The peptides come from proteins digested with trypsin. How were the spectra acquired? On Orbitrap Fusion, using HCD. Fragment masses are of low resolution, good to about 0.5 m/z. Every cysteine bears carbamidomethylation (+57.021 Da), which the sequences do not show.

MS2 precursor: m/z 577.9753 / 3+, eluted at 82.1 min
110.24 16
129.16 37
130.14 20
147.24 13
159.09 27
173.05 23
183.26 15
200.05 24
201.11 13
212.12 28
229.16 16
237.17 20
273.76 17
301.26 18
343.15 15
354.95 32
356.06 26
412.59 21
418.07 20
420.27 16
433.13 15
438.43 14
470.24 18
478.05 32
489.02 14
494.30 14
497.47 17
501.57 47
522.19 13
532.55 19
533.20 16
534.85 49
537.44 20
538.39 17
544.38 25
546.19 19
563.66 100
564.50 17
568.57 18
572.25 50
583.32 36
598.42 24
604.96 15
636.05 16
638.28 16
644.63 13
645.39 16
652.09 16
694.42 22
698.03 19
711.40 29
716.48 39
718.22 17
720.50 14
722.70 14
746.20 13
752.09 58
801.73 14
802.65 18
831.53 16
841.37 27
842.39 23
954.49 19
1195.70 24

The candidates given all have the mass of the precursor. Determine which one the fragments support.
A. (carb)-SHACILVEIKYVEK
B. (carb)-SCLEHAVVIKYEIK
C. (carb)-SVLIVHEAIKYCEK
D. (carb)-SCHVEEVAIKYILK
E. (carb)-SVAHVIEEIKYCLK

Answer: E ((carb)-SVAHVIEEIKYCLK).

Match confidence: 85%
Labelled peaks: imm(H) 110.24 | y1-H2O 129.16 | y1 147.24 | b2-H2O 212.12 | b3 301.26 | y3 420.27 | b4 or b11+++ 438.43 | y13+++ 534.85 | b5 537.44 | precursor-H2O+++ 572.25 | y4 583.32 | y9++ 598.42 | y5-NH3 694.42 | y5 711.40 | y11++ 716.48 | y12++ 752.09 | y13++ 801.73 | y9 1195.70